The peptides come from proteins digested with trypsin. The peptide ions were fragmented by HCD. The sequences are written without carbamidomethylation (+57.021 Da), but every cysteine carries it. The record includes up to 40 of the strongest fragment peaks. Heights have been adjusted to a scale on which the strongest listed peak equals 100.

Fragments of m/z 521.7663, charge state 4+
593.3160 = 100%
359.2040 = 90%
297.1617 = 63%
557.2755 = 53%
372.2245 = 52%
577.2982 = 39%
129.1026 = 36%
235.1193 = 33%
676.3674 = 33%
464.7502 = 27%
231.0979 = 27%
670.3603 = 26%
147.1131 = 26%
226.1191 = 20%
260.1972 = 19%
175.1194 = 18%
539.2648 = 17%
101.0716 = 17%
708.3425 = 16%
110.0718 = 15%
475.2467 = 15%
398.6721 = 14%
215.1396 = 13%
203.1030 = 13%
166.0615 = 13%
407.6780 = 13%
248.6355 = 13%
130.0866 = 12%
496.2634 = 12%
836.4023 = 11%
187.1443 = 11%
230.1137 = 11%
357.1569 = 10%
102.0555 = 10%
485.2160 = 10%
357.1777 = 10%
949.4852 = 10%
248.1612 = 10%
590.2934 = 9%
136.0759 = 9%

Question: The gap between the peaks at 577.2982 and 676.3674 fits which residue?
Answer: The distance between the peaks is 99.0692, which fits the residue mass of valine (V), 99.0684.

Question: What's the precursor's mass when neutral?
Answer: 2083.036 Da; that is (m/z − 1.00728) times 4.

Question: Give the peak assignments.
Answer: 175.1194 (y1 +R); 359.2040 (y3 +PS); 496.2634 (y4 +H); 248.6355 (y4(2+)); 593.3160 (y5 +P); 297.1617 (y5(2+)); 708.3425 (y6 +D); 836.4023 (y7 +Q); 949.4852 (y8 +L); 475.2467 (y8(2+)); 590.2934 (y10(2+) +TE); 577.2982 (b5); 676.3674 (b6 +V); 203.1030 (int(TE-CO)); 230.1137 (int(TQ)); 231.0979 (int(TE)); 235.1193 (int(PH)); 357.1777 (int(LQD)); 101.0716 (immonium Q); 102.0555 (immonium E); 110.0718 (immonium H)

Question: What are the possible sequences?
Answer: KAFTEVTQTELQDPHPSR
Certainty: 0.99
Alternative assignments: none found

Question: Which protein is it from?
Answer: Voltage-gated chloride channel TMC4 (TMC4, Q7Z404), residues 74 to 91.

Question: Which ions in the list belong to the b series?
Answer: b5 and b6.

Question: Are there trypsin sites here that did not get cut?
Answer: Missed cleavage count: 1; located after K1.